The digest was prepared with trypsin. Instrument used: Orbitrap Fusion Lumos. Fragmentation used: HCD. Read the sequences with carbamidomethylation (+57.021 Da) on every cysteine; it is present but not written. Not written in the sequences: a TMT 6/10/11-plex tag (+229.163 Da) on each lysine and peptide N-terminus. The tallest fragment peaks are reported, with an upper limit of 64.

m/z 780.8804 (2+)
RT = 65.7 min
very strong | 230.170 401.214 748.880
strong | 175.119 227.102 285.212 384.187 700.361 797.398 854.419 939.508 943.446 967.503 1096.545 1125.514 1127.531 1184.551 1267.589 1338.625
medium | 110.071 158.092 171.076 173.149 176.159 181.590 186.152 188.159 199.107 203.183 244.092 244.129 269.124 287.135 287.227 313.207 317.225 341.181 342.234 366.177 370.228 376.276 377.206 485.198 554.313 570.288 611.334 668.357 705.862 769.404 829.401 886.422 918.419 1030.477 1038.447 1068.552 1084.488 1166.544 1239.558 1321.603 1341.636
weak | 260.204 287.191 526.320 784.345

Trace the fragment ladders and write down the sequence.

A neutral mass of 1559.746 Da follows from the precursor at m/z 780.8804 with charge 2+.

Stepping through the y ions from the C-terminus, beginning from water plus a proton (19.018):
y1 175.119: +156.101 = R
y3 401.214: +226.095 = a gap (could be E + P, in either order)
y(n) 700.361: +299.147 = a gap (could be L/I + W, in either order)
y(n) 829.401: +129.040 = E
y(n) 886.422: +57.021 = G
y(n) 943.446: +57.024 = G
y(n) 1030.477: +87.031 = S
y(n) 1127.531: +97.054 = P
y(n) 1184.551: +57.020 = G
The last y ion falls 376.20 short of MH+, which corresponds to M(+15.99) with the terminal +229.16

b series | from N-terminus | start H+ (1.007):
b1 377.206: +376.199 = M(+15.99) with the terminal +229.16
b(n) 918.419: +541.213 = an unresolved gap

Joining the ladders at b 918.419 and y 700.361: 57.02 = G
Joining the ladders at b 918.419 and y 401.214: 242.13 = a gap (could be E + L/I, in either order)

These singly charged ions give only part of the sequence: M[Oxidation]GPSGGEG[242.13][226.095]R.

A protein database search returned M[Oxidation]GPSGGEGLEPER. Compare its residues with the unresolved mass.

242.13 Da is LE, whose residues add up to 242.127.
226.095 Da is PE, whose residues add up to 226.095.
Whole peptide: calculated 1559.745 Da, measured 1559.746.

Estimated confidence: 0.99
Fragment annotation: y1-17 at 158.092, y1 at 175.119, cleaved tag at 230.170, GGE internal at 244.092, y2-17 at 287.135, b2-64 at 370.228, b1 at 377.206, y3-17 at 384.187, y3 at 401.214, PSGGEG internal at 485.198, b4-64 at 554.313, b5-64 at 611.334, b6-64 at 668.357, y6 at 700.361, p-64^2 at 748.880, b7-64 at 797.398, y7 at 829.401, b8-64 at 854.419, y8 at 886.422, b8 at 918.419, y9 at 943.446, b9-64 at 967.503, y10 at 1030.477, b10-64 at 1096.545, y11 at 1127.531, y12-18 at 1166.544, y12 at 1184.551